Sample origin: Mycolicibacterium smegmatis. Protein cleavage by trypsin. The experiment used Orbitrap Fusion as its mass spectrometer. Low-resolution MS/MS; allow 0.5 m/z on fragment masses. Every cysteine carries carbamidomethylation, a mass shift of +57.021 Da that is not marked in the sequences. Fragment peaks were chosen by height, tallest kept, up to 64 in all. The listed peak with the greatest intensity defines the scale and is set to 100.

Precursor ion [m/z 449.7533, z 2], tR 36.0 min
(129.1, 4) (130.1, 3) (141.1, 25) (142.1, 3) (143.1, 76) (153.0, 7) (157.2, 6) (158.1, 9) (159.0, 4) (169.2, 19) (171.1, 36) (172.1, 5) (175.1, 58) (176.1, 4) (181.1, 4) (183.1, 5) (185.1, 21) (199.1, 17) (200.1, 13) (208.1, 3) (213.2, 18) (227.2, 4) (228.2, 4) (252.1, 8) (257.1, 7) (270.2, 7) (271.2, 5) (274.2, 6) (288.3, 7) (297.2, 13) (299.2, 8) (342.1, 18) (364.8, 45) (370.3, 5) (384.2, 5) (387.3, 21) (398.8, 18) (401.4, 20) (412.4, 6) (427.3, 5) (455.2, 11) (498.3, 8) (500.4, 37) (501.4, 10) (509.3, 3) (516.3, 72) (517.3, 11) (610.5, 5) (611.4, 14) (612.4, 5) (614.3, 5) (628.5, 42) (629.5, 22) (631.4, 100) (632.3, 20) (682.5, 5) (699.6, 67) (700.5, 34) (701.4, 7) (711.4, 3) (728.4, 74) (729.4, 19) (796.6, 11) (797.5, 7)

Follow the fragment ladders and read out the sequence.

The 2+ precursor at m/z 449.7533 corresponds to a neutral mass of 897.492 Da.

y fragments, read from the C-terminus, starting with one water and one proton (19.018):
y1 175.1: +156.1 = R
y2 274.2: +99.1 = V
y3 387.3: +113.1 = L/I
y4 516.3: +129.0 = E
y5 631.4: +115.1 = D
y6 728.4: +97.0 = P
Intact peptide (MH+) less the final y ion: 170.1 = possibly A + V, or G + L/I (order not shown)

What the steps support is [170.1]PDELVR; they leave the rest open. Any L could be I.

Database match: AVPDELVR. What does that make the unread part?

Gap 170.1 -> AV (170.106)
Calculated mass 897.492 Da; observed 897.492 Da.

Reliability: 99%
Matched peaks: [(143.1, "a(2)"), (153.0, "b(2)-H2O"), (157.2, "y(1)-H2O"), (158.1, "y(1)-NH3"), (171.1, "b(2)"), (175.1, "y(1)"), (257.1, "y(2)-NH3"), (274.2, "y(2)"), (364.8, "y(6)(2+)"), (370.3, "y(3)-NH3"), (387.3, "y(3)"), (498.3, "y(4)-H2O"), (516.3, "y(4)"), (517.3, "y(4) M+1"), (614.3, "y(5)-NH3"), (631.4, "y(5)"), (632.3, "y(5) M+1"), (711.4, "y(6)-NH3"), (728.4, "y(6)"), (729.4, "y(6) M+1")]